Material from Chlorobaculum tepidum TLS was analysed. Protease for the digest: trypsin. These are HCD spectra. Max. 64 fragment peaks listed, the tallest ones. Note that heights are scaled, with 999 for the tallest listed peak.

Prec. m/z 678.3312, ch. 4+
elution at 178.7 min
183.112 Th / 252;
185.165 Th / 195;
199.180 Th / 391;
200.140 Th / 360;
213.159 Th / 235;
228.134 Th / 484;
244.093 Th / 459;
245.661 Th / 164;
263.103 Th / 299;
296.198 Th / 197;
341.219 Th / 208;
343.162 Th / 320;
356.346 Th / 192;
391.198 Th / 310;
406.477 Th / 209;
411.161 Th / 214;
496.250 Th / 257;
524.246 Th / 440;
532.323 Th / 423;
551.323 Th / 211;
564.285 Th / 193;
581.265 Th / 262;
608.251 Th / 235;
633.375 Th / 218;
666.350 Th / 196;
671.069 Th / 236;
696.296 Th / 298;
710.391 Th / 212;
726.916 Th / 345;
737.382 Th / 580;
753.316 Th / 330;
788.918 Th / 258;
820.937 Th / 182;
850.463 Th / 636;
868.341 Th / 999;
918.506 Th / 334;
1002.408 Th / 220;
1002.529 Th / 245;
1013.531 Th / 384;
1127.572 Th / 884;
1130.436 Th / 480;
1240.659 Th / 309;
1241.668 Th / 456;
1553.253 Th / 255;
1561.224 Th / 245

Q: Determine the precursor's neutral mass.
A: Taking the proton mass 1.00728 off the m/z and then multiplying by 4 gives 2709.296 Da.

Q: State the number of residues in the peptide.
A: The peptide has 24 residues.

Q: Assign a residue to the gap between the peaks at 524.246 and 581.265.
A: Spacing 57.019 -> glycine (G), residue mass 57.021.

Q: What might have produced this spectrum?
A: GDTHLGGDDFDQVIINYLADEFKK, high

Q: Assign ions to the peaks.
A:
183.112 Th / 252 [none];
185.165 Th / 195 [internal VI-CO];
199.180 Th / 391 [none];
200.140 Th / 360 [internal QV-CO];
213.159 Th / 235 [internal VI];
228.134 Th / 484 [internal QV];
244.093 Th / 459 [internal DQ];
245.661 Th / 164 [none];
263.103 Th / 299 [internal DF];
296.198 Th / 197 [none];
341.219 Th / 208 [internal QVI];
343.162 Th / 320 [internal DQV];
356.346 Th / 192 [none];
391.198 Th / 310 [internal INY];
406.477 Th / 209 [none];
411.161 Th / 214 [b(4)];
496.250 Th / 257 [a(5)];
524.246 Th / 440 [b(5)];
532.323 Th / 423 [none];
551.323 Th / 211 [y(4)];
564.285 Th / 193 [y(9)++];
581.265 Th / 262 [b(6)];
608.251 Th / 235 [none];
633.375 Th / 218 [none];
666.350 Th / 196 [y(5)];
671.069 Th / 236 [none];
696.296 Th / 298 [none];
710.391 Th / 212 [none];
726.916 Th / 345 [y(12)++];
737.382 Th / 580 [y(6)];
753.316 Th / 330 [b(8)];
788.918 Th / 258 [none];
820.937 Th / 182 [none];
850.463 Th / 636 [y(7)];
868.341 Th / 999 [b(9)];
918.506 Th / 334 [none];
1002.408 Th / 220 [none];
1002.529 Th / 245 [none];
1013.531 Th / 384 [y(8)];
1127.572 Th / 884 [y(9)];
1130.436 Th / 480 [b(11)];
1240.659 Th / 309 [y(10)];
1241.668 Th / 456 [y(10) iso1];
1553.253 Th / 255 [none];
1561.224 Th / 245 [none]